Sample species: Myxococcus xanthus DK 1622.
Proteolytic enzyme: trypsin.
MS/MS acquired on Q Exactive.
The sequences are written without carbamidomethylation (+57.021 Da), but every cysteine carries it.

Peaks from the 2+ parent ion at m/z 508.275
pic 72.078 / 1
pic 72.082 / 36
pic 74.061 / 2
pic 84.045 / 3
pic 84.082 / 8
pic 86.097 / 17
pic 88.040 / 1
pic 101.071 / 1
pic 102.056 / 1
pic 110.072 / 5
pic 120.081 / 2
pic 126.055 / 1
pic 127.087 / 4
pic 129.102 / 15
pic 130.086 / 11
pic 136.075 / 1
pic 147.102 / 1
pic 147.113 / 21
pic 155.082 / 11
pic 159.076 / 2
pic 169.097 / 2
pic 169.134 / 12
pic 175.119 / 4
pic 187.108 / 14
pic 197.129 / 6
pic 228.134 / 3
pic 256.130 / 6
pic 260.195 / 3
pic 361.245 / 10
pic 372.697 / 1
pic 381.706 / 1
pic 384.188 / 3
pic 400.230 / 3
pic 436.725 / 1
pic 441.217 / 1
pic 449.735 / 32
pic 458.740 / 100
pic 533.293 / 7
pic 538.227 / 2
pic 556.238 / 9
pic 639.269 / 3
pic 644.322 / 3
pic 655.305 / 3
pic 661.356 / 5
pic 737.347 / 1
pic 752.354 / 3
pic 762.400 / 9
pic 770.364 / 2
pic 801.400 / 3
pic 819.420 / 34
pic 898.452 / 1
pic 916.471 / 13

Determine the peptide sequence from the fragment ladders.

The precursor at m/z 508.275 with charge 2+ has a neutral mass of 1014.535 Da.

We read the y series from the C-terminus, starting from water plus a proton (19.018):
y1 147.113: +128.095 = K
y2 260.195: +113.082 = L/I
y3 361.245: +101.050 = T
y5 533.293: +172.048 = a gap that could be D + G
y6 661.356: +128.063 = Q
y7 762.400: +101.044 = T
y8 819.420: +57.020 = G
y9 916.471: +97.051 = P
Delta mass, final y ion to intact peptide (MH+): 99.07 = V

Reading from the N-terminal end, the b series starts at a proton (1.007):
b2 197.129: +196.122 = a gap that could be P + V
b 655.305: +458.176 = a stretch of undetermined residues
From the last b ion to the whole peptide (MH+ - H2O): 342.23 = a stretch of undetermined residues

Result: VPGTQ(172.048 Da)TLK, incomplete where a mass is shown. Leu and Ile weigh the same, so both are written L.

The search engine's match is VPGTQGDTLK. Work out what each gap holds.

The gap of 172.048 is GD, calculated 172.048.
Total: 1014.535 Da calculated, 1014.535 Da from the precursor.

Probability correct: 99%
Ion assignments: 147.113: y1, 260.195: y2, 361.245: y3, 533.293: y5, 661.356: y6, 762.400: y7, 381.706: y7++, 819.420: y8, 916.471: y9, 458.740: y9++, 197.129: b2, 655.305: b7, 129.102: y1-H2O, 130.086: y1-NH3, 644.322: y6-NH3, 372.697: y7-H2O++, 449.735: y9-H2O++, 169.134: a2, 127.087: internal-PG-CO, 155.082: internal-PG, 159.076: internal-GT, 256.130: internal-PGT, 384.188: internal-PGTQ, 556.238: internal-PGTQGD, 72.082: immonium V, 74.061: immonium T, 84.045: immonium Q-NH3, 84.082: immonium K-NH3, 86.097: immonium L/I, 88.040: immonium D, 101.071: immonium Q